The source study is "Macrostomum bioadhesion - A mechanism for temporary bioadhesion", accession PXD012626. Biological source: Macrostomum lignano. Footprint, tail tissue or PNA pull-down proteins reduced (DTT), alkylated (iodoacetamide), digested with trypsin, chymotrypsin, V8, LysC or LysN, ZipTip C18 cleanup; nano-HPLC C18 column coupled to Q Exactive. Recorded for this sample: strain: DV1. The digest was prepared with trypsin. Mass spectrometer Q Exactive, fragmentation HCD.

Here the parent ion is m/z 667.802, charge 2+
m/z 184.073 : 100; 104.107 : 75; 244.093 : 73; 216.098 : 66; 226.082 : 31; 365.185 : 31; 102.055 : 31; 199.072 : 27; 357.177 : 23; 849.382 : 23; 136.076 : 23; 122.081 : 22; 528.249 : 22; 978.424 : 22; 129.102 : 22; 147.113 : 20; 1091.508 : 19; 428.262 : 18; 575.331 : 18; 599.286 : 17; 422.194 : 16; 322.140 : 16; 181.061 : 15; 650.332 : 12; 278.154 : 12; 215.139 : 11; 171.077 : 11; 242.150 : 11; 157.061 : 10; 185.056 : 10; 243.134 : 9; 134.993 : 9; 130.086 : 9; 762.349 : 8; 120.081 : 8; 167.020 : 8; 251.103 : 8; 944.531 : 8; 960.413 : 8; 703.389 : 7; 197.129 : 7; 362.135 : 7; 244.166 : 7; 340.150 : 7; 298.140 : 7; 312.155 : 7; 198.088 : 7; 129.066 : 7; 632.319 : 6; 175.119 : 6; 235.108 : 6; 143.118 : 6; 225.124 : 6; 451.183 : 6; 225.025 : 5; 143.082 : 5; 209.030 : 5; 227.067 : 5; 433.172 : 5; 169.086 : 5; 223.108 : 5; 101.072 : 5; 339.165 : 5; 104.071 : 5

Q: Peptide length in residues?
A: 11 residues long.

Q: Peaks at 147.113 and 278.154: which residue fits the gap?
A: The gap amounts to 131.041; the matching residue is methionine (M) at residue mass 131.040.

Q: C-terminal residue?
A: Lysine (K).

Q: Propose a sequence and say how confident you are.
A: NELESYAYSMK
How sure: very strong

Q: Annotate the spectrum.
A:
| m/z | ion |
|---|---|
| 147.113 | y1 |
| 278.154 | y2 |
| 365.185 | y3 |
| 528.249 | y4 |
| 599.286 | y5 |
| 762.349 | y6 |
| 849.382 | y7 |
| 978.424 | y8 |
| 1091.508 | y9 |
| 244.093 | b2 |
| 357.177 | b3 |
| 129.102 | y1-H2O |
| 130.086 | y1-NH3 |
| 960.413 | y8-H2O |
| 226.082 | b2-H2O |
| 227.067 | b2-NH3 |
| 339.165 | b3-H2O |
| 340.150 | b3-NH3 |
| 216.098 | a2 |
| 215.139 | internal EL-CO |
| 223.108 | internal SY-CO |
| 225.124 | internal EL-H2O |
| 235.108 | internal YA |
| 243.134 | internal EL |
| 251.103 | internal SY |
| 322.140 | internal SYA |
| 451.183 | internal ESYA |
| 102.055 | E immonium |
| 136.076 | Y immonium |

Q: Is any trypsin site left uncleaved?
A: Missed sites: 0.

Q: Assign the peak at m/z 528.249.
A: Assignment for m/z 528.249: y4, i.e. the last 4 residues (YSMK), charge 1+.

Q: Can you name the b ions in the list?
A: b2 and b3.

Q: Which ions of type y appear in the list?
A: y1, y2, y3, y4, y5, y6, y7, y8 and y9.